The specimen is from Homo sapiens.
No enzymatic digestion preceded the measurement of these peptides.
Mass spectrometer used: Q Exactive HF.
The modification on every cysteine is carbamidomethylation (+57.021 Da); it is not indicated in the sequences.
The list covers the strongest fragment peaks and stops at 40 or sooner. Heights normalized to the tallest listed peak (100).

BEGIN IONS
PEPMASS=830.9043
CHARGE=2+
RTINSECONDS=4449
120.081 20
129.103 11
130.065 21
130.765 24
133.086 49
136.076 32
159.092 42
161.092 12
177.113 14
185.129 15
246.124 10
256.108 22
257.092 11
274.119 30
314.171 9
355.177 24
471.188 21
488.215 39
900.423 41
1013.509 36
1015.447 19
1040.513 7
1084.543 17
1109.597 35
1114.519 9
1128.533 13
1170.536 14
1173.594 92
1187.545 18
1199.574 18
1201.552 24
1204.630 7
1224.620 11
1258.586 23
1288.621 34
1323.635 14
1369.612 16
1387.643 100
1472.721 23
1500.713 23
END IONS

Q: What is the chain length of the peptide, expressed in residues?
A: A total of 15 residues.

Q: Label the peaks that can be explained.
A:
m/z 161.09: y2
m/z 1173.59: y11
m/z 1288.62: y12
m/z 274.12: b2
m/z 488.22: b4
m/z 1040.51: b9
m/z 1187.55: b10
m/z 1258.59: b11
m/z 1387.64: b12
m/z 1500.71: b13
m/z 1109.60: y11-CH4SO
m/z 1224.62: y12-CH4SO
m/z 256.11: b2-H2O
m/z 355.18: b3-H2O
m/z 1170.54: b10-NH3
m/z 1323.64: b12-CH4SO
m/z 1369.61: b12-H2O
m/z 246.12: a2
m/z 1472.72: a13
m/z 185.13: internal LA
m/z 314.17: internal AEL
m/z 159.09: immonium W

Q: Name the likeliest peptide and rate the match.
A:
1. WSVDPLDRAM[+15.9949]AELAA | 0.99